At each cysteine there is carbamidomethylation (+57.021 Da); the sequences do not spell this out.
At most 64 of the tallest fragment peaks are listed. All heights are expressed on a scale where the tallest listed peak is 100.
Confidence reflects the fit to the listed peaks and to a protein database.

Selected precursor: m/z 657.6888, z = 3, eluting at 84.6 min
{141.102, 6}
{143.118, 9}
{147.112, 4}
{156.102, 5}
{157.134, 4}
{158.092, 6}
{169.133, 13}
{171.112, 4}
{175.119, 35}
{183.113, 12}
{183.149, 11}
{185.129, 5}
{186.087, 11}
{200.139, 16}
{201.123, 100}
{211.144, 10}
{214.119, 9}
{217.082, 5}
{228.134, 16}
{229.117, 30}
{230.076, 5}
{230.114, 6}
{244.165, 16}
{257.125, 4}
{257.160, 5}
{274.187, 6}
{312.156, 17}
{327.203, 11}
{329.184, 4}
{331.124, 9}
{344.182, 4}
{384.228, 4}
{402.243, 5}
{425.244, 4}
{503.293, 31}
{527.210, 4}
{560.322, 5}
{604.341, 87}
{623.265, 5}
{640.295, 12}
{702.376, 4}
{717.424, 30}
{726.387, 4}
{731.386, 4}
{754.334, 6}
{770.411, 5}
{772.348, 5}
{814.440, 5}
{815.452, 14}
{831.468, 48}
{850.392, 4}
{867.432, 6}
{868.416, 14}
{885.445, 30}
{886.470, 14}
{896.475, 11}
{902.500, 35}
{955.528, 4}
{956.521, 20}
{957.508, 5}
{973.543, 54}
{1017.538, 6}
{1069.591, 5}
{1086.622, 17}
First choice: DLTDNVNLLAANLTTQVR
Confidence in the match: 99%
Mods: none; Monoisotopic mass: 1970.0433 Da; Precursor error: +0.7 ppm
Assignments:
157.13	internal-LA-CO
158.09	y1-NH3
175.12	y1
185.13	internal-LA
186.09	internal-AN
200.14	internal-NL-CO
201.12	a2
214.12	internal-NV
217.08	internal-TD
228.13	internal-NL
229.12	b2
230.08	internal-DN
230.11	internal-TQ
257.13	internal-AAN
257.16	y2-NH3
274.19	y2
312.16	b3-H2O
327.20	internal-VNL
329.18	internal-NLT
331.12	internal-TDN
402.24	y3
503.29	y4
604.34	y5
640.30	b6-H2O
717.42	y6
754.33	b7-H2O
772.35	b7
814.44	y7-NH3
831.47	y7
902.50	y8
955.53	y9-H2O
956.52	y9-NH3
973.54	y9
1069.59	y10-NH3
1086.62	y10

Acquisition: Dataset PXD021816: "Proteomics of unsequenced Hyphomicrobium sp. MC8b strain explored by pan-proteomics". Derived from Hyphomicrobium sp. MC8b. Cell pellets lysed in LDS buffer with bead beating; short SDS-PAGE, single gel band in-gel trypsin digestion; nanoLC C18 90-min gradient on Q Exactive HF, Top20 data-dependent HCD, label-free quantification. The sample: strain: MC8b; material: cells; medium: mineral minimal medium; time: exponential phase; genome: PRJEB40967. Protease: trypsin. Spectrometer: Q Exactive HF.